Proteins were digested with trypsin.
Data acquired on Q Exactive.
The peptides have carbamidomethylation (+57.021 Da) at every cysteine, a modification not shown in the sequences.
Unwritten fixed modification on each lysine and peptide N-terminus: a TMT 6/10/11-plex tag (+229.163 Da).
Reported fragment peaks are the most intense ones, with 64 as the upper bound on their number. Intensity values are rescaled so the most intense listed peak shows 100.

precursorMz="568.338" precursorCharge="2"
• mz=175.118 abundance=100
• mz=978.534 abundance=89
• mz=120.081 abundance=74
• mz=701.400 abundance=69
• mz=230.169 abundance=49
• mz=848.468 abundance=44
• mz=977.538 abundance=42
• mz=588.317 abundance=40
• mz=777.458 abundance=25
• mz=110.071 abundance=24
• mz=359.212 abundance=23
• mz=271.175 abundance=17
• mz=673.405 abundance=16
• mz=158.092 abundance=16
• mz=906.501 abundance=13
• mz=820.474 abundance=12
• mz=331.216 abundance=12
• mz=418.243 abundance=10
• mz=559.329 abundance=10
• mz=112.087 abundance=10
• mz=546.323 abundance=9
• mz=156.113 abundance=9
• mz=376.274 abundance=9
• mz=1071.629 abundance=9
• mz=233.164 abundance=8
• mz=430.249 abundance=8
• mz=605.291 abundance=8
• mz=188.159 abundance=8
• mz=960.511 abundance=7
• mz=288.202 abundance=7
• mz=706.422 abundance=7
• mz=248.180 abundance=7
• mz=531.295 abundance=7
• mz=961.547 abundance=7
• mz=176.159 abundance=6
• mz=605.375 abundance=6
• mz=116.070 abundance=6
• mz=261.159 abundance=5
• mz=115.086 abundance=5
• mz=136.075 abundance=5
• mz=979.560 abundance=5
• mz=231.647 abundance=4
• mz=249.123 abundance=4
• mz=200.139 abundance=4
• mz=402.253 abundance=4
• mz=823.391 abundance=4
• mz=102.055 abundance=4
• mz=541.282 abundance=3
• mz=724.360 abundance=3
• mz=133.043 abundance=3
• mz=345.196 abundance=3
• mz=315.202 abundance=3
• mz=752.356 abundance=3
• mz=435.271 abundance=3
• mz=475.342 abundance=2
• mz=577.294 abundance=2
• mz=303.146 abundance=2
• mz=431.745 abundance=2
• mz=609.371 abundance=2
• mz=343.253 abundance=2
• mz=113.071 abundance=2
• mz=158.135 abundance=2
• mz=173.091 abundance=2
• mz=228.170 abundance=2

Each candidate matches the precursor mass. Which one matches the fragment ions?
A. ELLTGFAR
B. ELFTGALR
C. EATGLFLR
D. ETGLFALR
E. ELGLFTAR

C; EATGLFLR.

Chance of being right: 0.99
Fragment matches:
imm. E 102.055
imm. R-NH3 112.087
imm. F 120.081
y1-NH3 158.092
AT internal 173.091
y1 175.118
cleaved tag 230.169
LF-CO internal 233.164
LF internal 261.159
y2-NH3 271.175
y2 288.202
a1 331.216
b1 359.212
a2 402.253
y3-NH3 418.243
b2 430.249
y3 435.271
b3 531.295
prec-H2O++ 559.329
b4 588.317
y5 605.375
a5 673.405
b5 701.400
y6 706.422
y7 777.458
a6 820.474
b6 848.468
b7 961.547